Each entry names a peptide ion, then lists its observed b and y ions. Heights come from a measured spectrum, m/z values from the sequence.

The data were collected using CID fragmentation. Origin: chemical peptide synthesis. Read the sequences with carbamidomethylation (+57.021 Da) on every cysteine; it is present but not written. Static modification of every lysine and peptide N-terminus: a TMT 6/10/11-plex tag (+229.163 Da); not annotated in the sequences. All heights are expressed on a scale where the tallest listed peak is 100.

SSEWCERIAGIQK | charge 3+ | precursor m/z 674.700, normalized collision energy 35
745.477|100 <y5>
507.835|38 <y7++>
582.769|31 <b7++>
533.277|29 <b3>
853.448|28 <y12++>
504.334|26 <y2>
376.276|24 <y1>
858.561|23 <y6>
652.371|21 <y9++>
719.356|15 <b4>
823.912|14 <b12++>
879.387|14 <b5>
1008.429|13 <b6>
617.418|12 <y3>
759.882|11 <b11++>
703.340|10 <b10++>
809.932|10 <y11++>
572.356|7 <y8++>
317.202|6 <b1>
639.311|6 <b8++>
404.234|3 <b2>
1348.652|2 <b9>
1518.757|2 <b11>
373.242|1 <y5++>
1014.662|1 <y7>
1164.531|1 <b7>

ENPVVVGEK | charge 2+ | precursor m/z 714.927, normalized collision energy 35
956.598|100 <y7>
473.256|67 <b2>
562.340|57 <y3>
661.408|43 <y4>
768.445|43 <b5>
867.514|37 <b6>
760.477|35 <y5>
1053.578|32 <b8>
376.276|30 <y1>
669.377|29 <b4>
1070.641|28 <y8>
359.213|26 <b1>
570.308|12 <b3>
331.208|10 <y4++>
505.318|8 <y2>
859.545|5 <y6>
924.535|5 <b7>

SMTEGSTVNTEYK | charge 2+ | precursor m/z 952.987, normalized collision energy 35
539.339|100 <y2>
1227.642|98 <y9>
678.333|82 <b4>
883.472|80 <y5>
1366.636|56 <b11>
923.434|50 <b7>
376.276|44 <y1>
769.429|40 <y4>
735.354|38 <b5>
822.386|38 <b6>
1022.503|38 <b8>
1356.684|36 <y10>
1083.588|34 <y7>
1457.732|34 <y11>
982.541|30 <y6>
549.290|28 <b3>
1136.546|28 <b9>
448.243|26 <b2>
668.382|24 <y3>
1529.699|24 <b12>
1170.620|22 <y8>
794.890|18 <y12++>
317.202|16 <b1>
1588.773|16 <y12>
1237.593|8 <b10>
729.370|4 <y11++>

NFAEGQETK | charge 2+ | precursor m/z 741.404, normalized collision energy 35
791.446|100 <y5>
691.361|91 <b4>
477.323|61 <y2>
991.526|50 <y7>
491.282|48 <b2>
920.489|45 <y6>
562.319|44 <b3>
1005.484|42 <b7>
344.213|40 <b1>
1138.594|30 <y8>
376.276|29 <y1>
606.366|28 <y3>
876.441|26 <b6>
1106.532|13 <b8>
748.383|11 <b5>
734.425|6 <y4>
569.801|2 <y8++>
496.267|1 <y7++>